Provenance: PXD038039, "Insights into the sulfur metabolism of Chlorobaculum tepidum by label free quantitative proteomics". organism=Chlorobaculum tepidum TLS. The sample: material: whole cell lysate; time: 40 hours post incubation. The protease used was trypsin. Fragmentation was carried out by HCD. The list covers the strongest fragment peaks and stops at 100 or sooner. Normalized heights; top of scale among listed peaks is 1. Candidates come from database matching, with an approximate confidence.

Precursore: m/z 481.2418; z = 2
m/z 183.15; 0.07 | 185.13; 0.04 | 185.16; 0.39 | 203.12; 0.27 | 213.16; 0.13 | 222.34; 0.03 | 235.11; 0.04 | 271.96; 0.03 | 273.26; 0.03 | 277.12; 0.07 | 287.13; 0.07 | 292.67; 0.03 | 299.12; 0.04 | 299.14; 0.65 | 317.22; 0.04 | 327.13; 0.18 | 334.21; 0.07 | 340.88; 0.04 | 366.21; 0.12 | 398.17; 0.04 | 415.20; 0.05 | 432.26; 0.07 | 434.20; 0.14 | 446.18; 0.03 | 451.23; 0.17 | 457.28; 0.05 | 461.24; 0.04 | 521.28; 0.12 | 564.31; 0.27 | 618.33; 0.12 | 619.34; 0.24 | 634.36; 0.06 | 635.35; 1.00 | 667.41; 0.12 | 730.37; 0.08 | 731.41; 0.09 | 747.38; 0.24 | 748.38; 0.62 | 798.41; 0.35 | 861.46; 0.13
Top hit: YYAIFER (prob. 0.99)
Precursor error: -1.5 ppm
Intensity explained: 48%
Cleavages seen: 4 of 6
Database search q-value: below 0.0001
Protein's organism: Chlorobaculum tepidum
Measured neutral mass: 960.469 Da
Order taken from the database: F5-R7
What each peak is:
m/z 635.35: y5+
m/z 299.14: a2+
m/z 798.41: y6+
m/z 564.31: y4+
m/z 327.13: b2+
m/z 451.23: y3+
m/z 434.20: y3-NH3+
m/z 277.12: int FE
m/z 287.13: y2-NH3+
m/z 185.13: int AI
m/z 461.24: int AIFE
m/z 235.11: int YA
m/z 398.17: b3+
Looks chimeric with: MVPLGM(ox)LGK (2+), giving y3+ 317.22, y5+ 521.28, y6+ 634.36, y7+ 731.41